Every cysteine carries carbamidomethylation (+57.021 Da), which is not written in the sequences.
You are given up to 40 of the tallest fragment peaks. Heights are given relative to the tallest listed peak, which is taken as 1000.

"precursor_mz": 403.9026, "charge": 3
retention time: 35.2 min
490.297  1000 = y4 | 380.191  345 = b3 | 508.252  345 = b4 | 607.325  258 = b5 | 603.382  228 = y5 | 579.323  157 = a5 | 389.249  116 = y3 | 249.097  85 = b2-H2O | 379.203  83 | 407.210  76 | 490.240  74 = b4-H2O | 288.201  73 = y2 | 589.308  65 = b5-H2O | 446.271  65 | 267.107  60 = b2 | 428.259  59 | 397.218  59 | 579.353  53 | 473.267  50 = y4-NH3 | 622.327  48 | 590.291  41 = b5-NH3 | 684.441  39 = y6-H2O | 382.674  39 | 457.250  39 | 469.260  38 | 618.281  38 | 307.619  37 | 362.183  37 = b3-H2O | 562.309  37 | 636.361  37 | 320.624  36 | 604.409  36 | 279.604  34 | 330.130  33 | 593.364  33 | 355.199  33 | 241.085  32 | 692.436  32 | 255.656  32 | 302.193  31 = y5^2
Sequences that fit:
1. EHLQVITTLR - 99%
PTMs: none | Chemical formula: C53H92N16O16 | Bonds covered: 7 of 9 | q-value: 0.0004 | From protein: Ankycorbin (RAI14, Q9P0K7) | Position in protein: 732-741 | Cleavage: one end was not made by the enzyme

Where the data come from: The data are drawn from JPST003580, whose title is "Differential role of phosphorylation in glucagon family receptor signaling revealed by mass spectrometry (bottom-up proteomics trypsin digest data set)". Sample: Homo sapiens. Enzyme used for proteolysis: trypsin.